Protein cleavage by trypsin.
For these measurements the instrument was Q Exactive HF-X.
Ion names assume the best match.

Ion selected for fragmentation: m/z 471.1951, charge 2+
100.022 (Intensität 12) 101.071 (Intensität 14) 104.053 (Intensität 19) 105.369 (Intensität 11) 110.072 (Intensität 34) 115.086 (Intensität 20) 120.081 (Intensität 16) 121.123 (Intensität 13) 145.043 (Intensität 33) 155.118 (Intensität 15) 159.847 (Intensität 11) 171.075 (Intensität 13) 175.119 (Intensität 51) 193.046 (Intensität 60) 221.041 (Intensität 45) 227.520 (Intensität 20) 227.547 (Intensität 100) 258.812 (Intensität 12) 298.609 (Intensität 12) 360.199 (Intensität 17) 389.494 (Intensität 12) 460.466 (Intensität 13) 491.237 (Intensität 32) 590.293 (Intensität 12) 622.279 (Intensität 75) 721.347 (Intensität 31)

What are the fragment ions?
Q immonium (101.071); M immonium (104.053); y1 (175.119); a2 (193.046); b2 (221.041); y3 (360.199); y4 (491.237); y5 (622.279); y6 (721.347)

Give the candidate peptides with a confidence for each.
1. AC[Methylthio]VMMQGR [firm]

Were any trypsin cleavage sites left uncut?
No missed sites.

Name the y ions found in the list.
y1, y3, y4, y5 and y6.